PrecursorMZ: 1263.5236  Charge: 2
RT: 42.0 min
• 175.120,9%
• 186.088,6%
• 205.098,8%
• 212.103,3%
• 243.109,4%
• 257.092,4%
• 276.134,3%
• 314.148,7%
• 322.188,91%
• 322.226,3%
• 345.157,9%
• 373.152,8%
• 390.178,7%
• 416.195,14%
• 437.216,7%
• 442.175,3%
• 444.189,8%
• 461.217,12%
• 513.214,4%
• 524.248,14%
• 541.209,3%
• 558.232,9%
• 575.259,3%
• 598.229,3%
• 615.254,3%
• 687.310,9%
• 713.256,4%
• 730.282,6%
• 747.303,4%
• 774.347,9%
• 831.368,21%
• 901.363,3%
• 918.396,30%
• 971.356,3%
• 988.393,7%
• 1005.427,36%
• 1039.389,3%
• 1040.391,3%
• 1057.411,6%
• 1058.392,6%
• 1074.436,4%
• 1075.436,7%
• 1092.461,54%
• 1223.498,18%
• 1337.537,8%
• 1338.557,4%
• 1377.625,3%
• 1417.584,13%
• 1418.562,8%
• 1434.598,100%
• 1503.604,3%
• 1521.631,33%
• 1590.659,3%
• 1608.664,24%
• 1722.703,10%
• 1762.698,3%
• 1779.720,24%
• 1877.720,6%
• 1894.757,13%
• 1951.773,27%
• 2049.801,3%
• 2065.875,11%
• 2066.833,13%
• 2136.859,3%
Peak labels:
175.12: y1 +R
322.19: y2 +F
437.22: y3 +D
524.25: y4 +S
687.31: y5 +Y
774.35: y6 +S
831.37: y7 +G
918.40: y8 +S
1005.43: y9 +S
1092.46: y10 +S
1223.50: y11 +M
1337.54: y12 +N
1722.70: y16
1779.72: y17 +G
1894.76: y18 +N[+0.9840]
1951.77: y19 +G
2136.86: y21 +AN
205.10: b2 +FG
276.13: b3 +A
390.18: b4 +N
461.22: b5 +A
575.26: b6 +N
747.30: b8 +GN[+0.9840]
1434.60: b15
1521.63: b16 +S
1608.66: b17 +S
901.36: y8-NH3
1075.44: y10-NH3
1417.58: y13-NH3
1590.66: y15-H2O
1762.70: y17-NH3
1877.72: y18-NH3
373.15: b4-NH3
444.19: b5-NH3
558.23: b6-NH3
615.25: b7-NH3
730.28: b8-NH3
988.39: b11-NH3
1074.44: b12-H2O
1503.60: b16-H2O
186.09: internal AN
212.10: internal PN
243.11: internal GAN
314.15: internal GANA
Match: FGANANGN[+0.9840]GNSSPNMSSSGSYSDFR
Certainty: 0.99
Mods: deamidation on N8
Calculated mass: 2525.0150 Da
Precursor error: +7.0 ppm
Share of listed intensity explained: 86%
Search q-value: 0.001

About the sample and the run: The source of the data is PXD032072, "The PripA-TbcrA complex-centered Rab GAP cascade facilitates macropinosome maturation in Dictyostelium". Sample source (organism): Dictyostelium discoideum. Digested with trypsin. The measurements used Q Exactive as the mass spectrometer and HCD for fragmentation.